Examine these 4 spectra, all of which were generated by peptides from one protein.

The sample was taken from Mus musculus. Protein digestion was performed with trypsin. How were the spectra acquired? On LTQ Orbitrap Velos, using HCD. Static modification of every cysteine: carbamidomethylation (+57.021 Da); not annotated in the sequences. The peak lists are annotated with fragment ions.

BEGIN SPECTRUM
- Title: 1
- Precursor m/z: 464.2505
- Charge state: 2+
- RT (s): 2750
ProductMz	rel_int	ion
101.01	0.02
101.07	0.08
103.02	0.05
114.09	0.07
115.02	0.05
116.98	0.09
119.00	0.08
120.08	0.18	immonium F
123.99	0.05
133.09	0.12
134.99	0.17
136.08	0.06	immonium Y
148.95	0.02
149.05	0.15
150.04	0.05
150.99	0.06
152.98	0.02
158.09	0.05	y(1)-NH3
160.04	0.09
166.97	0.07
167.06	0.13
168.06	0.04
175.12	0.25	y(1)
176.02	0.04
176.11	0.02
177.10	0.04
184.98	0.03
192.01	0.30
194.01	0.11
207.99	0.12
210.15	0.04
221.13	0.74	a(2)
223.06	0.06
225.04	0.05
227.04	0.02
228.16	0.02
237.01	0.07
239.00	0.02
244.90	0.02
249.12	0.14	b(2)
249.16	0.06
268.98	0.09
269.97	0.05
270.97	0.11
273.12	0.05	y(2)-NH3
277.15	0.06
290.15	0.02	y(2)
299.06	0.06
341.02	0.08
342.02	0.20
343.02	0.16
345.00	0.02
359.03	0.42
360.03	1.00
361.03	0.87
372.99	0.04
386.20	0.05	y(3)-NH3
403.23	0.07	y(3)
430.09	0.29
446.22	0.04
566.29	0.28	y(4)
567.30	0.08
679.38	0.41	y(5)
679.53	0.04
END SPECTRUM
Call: TFIYLDR
Posterior probability: 99%

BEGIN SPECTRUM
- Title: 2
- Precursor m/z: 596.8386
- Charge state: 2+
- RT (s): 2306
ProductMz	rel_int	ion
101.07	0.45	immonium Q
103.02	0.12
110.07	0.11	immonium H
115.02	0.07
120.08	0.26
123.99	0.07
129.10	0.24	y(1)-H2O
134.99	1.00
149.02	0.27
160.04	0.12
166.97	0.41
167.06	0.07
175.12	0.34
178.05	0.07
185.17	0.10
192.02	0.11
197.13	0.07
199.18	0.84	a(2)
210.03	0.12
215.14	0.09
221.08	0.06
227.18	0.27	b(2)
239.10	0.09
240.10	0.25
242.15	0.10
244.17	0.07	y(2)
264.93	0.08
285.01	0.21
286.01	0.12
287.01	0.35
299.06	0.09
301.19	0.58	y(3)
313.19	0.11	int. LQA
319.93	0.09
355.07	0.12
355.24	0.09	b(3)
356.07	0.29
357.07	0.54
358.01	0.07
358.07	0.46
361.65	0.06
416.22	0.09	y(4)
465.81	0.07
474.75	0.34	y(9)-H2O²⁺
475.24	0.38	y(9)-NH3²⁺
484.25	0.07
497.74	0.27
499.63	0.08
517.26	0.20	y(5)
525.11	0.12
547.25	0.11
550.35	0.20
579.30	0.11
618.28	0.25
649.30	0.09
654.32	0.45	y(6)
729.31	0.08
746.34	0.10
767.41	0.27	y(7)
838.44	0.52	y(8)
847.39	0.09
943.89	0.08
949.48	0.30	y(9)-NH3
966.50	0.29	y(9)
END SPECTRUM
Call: LLQALHTDGPK
Posterior probability: 99%

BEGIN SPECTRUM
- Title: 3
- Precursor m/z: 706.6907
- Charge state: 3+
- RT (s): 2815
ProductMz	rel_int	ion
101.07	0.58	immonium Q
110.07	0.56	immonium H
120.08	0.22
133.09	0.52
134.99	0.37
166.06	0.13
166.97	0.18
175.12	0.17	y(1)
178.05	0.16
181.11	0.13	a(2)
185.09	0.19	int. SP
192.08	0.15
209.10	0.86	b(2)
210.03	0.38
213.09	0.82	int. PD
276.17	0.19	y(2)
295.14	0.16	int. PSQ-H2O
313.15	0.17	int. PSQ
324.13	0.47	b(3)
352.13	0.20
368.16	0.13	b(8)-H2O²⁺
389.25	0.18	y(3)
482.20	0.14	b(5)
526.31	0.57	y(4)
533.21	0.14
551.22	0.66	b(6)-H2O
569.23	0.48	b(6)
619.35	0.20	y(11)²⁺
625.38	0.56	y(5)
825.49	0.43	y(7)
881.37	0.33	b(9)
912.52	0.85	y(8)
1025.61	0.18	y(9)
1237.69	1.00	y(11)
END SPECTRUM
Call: AHDASSPSQPDLSSLVHLTR
Posterior probability: 99%

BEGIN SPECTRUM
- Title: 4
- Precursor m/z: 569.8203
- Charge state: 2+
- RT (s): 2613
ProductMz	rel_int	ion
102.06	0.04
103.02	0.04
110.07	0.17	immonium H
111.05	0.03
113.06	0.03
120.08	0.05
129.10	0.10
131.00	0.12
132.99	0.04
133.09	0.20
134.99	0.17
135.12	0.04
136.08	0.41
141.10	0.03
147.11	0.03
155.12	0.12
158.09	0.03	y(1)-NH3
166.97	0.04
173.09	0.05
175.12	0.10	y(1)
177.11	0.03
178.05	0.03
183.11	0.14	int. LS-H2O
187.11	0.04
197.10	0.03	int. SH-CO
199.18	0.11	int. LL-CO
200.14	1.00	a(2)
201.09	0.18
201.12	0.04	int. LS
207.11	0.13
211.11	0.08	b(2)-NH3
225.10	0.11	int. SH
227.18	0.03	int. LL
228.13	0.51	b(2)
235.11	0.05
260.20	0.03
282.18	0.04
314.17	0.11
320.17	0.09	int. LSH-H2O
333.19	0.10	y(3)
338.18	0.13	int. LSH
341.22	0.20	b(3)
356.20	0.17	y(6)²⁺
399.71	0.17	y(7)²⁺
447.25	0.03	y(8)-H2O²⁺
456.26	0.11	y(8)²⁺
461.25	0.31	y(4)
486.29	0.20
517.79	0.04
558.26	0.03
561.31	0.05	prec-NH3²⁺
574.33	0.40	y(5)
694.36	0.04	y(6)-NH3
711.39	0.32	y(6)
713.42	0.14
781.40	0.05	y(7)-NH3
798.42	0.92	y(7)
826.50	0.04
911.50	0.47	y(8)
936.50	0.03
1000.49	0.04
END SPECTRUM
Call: NLLSHLQTGR
Posterior probability: 99%

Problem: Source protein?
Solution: Midasin (Mdn1, A2ANY6).